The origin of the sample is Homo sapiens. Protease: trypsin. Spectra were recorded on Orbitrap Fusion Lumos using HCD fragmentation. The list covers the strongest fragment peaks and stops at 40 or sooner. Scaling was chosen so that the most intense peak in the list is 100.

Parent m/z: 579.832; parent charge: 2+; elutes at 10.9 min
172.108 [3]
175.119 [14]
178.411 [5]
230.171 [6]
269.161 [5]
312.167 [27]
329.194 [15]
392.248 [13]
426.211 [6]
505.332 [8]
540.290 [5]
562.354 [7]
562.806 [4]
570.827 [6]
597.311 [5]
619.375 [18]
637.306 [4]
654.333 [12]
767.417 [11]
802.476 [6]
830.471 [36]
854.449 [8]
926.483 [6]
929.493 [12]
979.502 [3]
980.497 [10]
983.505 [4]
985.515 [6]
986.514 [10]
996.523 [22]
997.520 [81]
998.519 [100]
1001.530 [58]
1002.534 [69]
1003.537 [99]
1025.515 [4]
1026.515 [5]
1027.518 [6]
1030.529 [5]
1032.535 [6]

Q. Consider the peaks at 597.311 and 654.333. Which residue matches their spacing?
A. With a residue mass of 57.021, glycine (G) matches the gap of 57.022.

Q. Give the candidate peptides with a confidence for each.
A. [TMTpro]-SIGGPNPGR
Probability correct: 99%

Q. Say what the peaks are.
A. 830.471 b6, 312.167 y3-NH3, 619.375 b4, 329.194 y3, 175.119 y1, 392.248 b1, 654.333 y7, 767.417 y8, 505.332 b2, 562.354 b3, 426.211 y4-NH3, 570.827 precursor-H2O^2+, 802.476 a6, 597.311 y6, 540.290 y5, 637.306 y7-NH3

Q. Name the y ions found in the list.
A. y1, y3, y5, y6, y7 and y8.

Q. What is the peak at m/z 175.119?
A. m/z 175.119: y1, the last residue (R), charge 1+.

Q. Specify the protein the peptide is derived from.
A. NHL repeat-containing protein 2 (NHLRC2, Q8NBF2), residues 260 to 268.